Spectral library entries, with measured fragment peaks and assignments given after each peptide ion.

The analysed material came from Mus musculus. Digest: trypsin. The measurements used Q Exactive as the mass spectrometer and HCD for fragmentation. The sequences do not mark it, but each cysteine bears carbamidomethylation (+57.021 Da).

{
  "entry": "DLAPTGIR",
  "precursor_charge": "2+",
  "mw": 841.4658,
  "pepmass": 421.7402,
  "ms2": [[60.045, 5], [66.585, 2], [69.070, 2], [70.065, 55, "P immonium"], [72.081, 27], [74.060, 9, "T immonium"], [84.044, 14], [84.081, 19], [86.096, 82, "L/I immonium"], [87.055, 2], [88.039, 2, "a1"], [90.055, 2], [101.070, 8], [102.055, 7], [103.086, 2], [110.071, 10], [112.086, 2, "R-17 immonium"], [115.086, 5], [116.070, 2], [120.080, 14], [127.086, 2], [129.065, 2], [129.101, 14], [130.085, 6], [136.074, 10], [141.101, 7], [143.117, 12, "internal GI-28"], [147.111, 6], [155.080, 3], [158.091, 7, "y1-17"], [169.084, 3], [171.112, 6, "internal GI"], [173.127, 19], [175.118, 22, "y1"], [183.111, 7], [185.163, 2], [195.112, 2], [197.127, 4], [201.122, 100, "a2"], [215.137, 6], [229.116, 49, "b2"], [233.127, 2], [240.132, 2], [247.108, 2], [255.143, 2], [272.165, 28, "y5(2+)"], [276.164, 2], [288.200, 2, "y2"], [300.153, 2, "b3"], [328.194, 2, "y3-17"], [345.224, 8, "y3"], [353.175, 2], [359.200, 5], [446.267, 15, "y4"], [472.284, 5], [499.319, 2], [514.293, 2], [525.307, 2, "y5-18"], [526.294, 2, "y5-17"], [543.320, 57, "y5"], [583.284, 2], [601.325, 2], [614.356, 26, "y6"], [643.333, 7]]
}
Confidence: 0.99

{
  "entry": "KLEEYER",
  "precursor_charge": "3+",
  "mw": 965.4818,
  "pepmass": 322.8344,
  "ms2": [[69.070, 5], [70.065, 22], [72.081, 55], [74.060, 4], [84.044, 37, "E-18 immonium"], [84.081, 51, "K-17 immonium"], [86.096, 100, "L/I immonium"], [88.039, 4], [91.054, 2], [101.107, 6, "a1"], [102.055, 41, "E immonium"], [110.071, 8], [112.086, 5, "R-17 immonium"], [115.086, 4], [116.070, 4], [119.049, 6], [120.080, 11], [129.102, 35], [130.049, 4], [130.086, 7], [136.075, 82, "Y immonium"], [143.117, 6], [147.112, 7], [157.132, 4], [158.092, 7, "y1-17"], [173.128, 5], [175.118, 49, "y1"], [183.111, 4], [186.122, 8], [195.074, 4], [195.112, 4], [197.164, 5], [199.179, 4], [201.122, 18], [224.174, 4, "b2-18"], [225.158, 4, "b2-17"], [227.101, 2], [229.117, 5], [232.139, 4], [242.185, 9, "b2"], [247.107, 7], [269.123, 6], [274.186, 4], [286.149, 27, "y2-18"], [288.200, 8], [303.175, 5], [304.159, 42, "y2"], [313.682, 4], [325.222, 4], [353.217, 8, "b3-18"], [358.138, 4], [371.227, 8, "b3"], [387.269, 4], [416.258, 25], [417.247, 7], [418.201, 2], [443.277, 4], [460.246, 4], [467.222, 13, "y3"], [500.264, 3, "b4"], [514.259, 7], [531.284, 26], [545.300, 23], [578.249, 4, "y4-18"]]
}
Confidence: 0.99

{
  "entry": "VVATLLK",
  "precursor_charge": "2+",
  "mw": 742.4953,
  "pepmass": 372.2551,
  "ms2": [[55.055, 4], [60.045, 4], [69.070, 5], [70.065, 14], [72.081, 73, "V immonium"], [73.047, 14], [74.060, 4, "T immonium"], [75.055, 5], [84.044, 6], [84.081, 14, "K-17 immonium"], [86.096, 100, "L/I immonium"], [88.039, 4], [91.057, 32], [92.057, 4], [98.071, 3], [101.070, 5], [102.055, 2], [110.071, 7], [114.091, 3], [115.050, 3], [117.065, 3], [120.080, 17], [123.080, 2], [129.054, 2], [129.101, 15, "y1-18"], [130.085, 8, "y1-17"], [136.075, 9], [143.117, 8], [145.096, 3], [147.112, 13, "y1"], [157.132, 3], [171.112, 3], [171.148, 30, "a2"], [173.091, 2], [173.128, 4], [175.118, 12], [183.112, 4], [185.164, 3], [187.143, 3], [199.143, 5, "b2"], [199.179, 6], [201.122, 8], [215.137, 3], [229.117, 4], [254.148, 3], [255.148, 3], [260.194, 8, "y2"], [268.163, 12, "internal ATL-18"], [274.185, 9], [285.007, 12], [286.008, 23], [286.174, 5, "internal ATL"], [287.005, 8], [356.068, 22], [357.065, 10], [403.226, 3], [472.283, 6], [474.327, 3, "y4"], [516.312, 13], [530.325, 3], [545.363, 16, "y5"], [571.349, 4], [631.336, 13], [644.430, 6, "y6"]]
}
Confidence: 0.98